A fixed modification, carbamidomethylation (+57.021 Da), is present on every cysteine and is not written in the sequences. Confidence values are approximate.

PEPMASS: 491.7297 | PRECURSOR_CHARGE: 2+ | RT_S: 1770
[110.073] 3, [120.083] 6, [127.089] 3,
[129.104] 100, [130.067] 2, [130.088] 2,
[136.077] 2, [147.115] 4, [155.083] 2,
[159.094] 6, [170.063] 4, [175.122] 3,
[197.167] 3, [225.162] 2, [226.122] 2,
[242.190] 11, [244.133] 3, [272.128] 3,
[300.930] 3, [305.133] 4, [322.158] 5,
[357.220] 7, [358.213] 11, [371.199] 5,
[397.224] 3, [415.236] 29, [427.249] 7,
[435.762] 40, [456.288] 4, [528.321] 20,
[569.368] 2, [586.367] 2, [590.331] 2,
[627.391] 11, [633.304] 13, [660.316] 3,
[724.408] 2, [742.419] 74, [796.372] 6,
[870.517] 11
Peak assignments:
| m/z | ion |
|---|---|
| 136.077 | Y immonium |
| 159.094 | W immonium |
| 175.122 | y1 |
| 322.158 | a2 |
| 633.304 | y6 |
| 796.372 | y7 |
Ranking:
#1 WYGSGQER 0.90
Modified residues: none
Precursor error: +14.6 ppm
Intensity explained: 8%
Cleavages seen: 3 of 7
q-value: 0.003
Residues whose order the peaks leave open: G3-E7

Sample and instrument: Peptides were produced with trypsin as the protease. Instrument: Q Exactive HF-X, HCD.